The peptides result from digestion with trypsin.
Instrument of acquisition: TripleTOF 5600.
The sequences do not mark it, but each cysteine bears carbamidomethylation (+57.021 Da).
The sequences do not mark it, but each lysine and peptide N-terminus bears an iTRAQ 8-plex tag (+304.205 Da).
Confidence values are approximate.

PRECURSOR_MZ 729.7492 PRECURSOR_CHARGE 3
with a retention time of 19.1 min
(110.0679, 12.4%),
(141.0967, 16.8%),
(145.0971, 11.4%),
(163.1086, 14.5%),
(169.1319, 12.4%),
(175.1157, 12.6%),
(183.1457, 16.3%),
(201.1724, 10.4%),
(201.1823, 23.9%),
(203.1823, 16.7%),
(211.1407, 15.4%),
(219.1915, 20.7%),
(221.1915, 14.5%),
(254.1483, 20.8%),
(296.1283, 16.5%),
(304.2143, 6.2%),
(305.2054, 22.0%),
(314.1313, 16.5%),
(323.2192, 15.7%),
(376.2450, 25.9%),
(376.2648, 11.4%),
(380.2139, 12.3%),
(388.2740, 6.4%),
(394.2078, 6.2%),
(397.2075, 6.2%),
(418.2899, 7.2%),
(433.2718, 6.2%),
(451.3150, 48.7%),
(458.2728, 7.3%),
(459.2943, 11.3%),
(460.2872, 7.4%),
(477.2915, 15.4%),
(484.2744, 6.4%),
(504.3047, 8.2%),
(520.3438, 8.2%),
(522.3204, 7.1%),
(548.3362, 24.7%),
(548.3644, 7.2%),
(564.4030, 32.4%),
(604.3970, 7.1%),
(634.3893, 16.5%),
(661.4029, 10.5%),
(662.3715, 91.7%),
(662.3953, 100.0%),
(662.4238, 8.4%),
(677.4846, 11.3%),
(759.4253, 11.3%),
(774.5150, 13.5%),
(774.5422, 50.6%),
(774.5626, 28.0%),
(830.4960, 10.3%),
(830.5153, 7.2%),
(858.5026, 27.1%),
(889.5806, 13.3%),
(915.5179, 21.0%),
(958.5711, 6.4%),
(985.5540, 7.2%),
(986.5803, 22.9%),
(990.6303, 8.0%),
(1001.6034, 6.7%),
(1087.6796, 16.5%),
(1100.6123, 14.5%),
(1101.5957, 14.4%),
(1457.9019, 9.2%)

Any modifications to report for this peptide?
No modification to report.

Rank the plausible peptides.
1. ATANPVGANPTDPILK 99%

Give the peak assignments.
254.15 internal PVG, 376.25 b1, 451.32 y1, 459.29 b2-H2O, 477.29 b2, 520.34 a3, 548.34 b3, 564.40 y2, 662.37 b4, 677.48 y3, 759.43 b5, 774.54 y4, 858.50 b6, 889.58 y5, 915.52 b7, 990.63 y6, 1087.68 y7, 1100.61 b9

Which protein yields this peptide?
GYF domain-containing protein (Ahy_B06g084684, A0A444YSH4), residues 67 to 82; the same sequence is also encoded elsewhere (other genes: 1).

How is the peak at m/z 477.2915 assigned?
The ion b2 accounts for m/z 477.2915: the first 2 residues (AT), charge 1+.

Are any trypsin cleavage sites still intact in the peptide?
It has none.